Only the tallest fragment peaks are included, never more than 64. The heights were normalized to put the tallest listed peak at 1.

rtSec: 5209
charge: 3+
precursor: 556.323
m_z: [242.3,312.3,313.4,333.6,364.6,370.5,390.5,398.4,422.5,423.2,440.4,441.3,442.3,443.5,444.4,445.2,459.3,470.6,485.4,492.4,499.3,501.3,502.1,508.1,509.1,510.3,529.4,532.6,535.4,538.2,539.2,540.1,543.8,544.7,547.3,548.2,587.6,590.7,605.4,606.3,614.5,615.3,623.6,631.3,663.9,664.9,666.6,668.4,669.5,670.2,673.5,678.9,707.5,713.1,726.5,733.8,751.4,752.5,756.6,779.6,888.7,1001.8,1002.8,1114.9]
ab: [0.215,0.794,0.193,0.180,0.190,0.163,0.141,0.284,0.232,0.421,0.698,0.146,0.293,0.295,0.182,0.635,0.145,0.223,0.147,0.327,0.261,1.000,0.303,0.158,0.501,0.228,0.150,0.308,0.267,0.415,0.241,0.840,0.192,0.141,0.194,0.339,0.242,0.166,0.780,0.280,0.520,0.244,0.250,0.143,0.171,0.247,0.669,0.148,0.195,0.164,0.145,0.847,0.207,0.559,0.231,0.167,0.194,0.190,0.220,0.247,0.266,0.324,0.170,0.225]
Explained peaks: 312.3: y3 +GVH; 440.4: y4 +Q; 666.6: y6 +LL; 779.6: y7 +L; 390.5: y7²⁺; 663.9: y12²⁺; 242.3: b2 +KI; 605.4: b5 +VTY; 888.7: b8 +PGE; 445.2: b8²⁺; 1001.8: b9 +L; 501.3: b9²⁺; 1114.9: b10 +L; 614.5: b11²⁺ +L; 756.6: b14²⁺ +QGV; 535.4: y5-H2O; 492.4: b9-H2O²⁺; 669.5: b12-H2O²⁺; 441.3: y4 iso1; 606.3: b5 iso1; 1002.8: b9 iso1
Hits:
1) KIVTYPGELLLQGVH 99%
Formula: C78H127N19O21 | Calculated mass: 1665.9454 Da | Intensity explained: 42% | Protein: Costars family protein ABRACL (ABRACL, Q9P1F3) | Cleavage: one end was not made by the enzyme | Residues whose order the peaks leave open: K1-I2, T4-Y5, P6-E8, G13-V14

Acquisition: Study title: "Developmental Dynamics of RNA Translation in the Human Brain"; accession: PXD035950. Biological source: Homo sapiens. The digestion used trypsin. Spectra from LTQ Orbitrap Velos, fragmentation method CID. Fragments were measured at unit resolution, so match them within 0.5 m/z.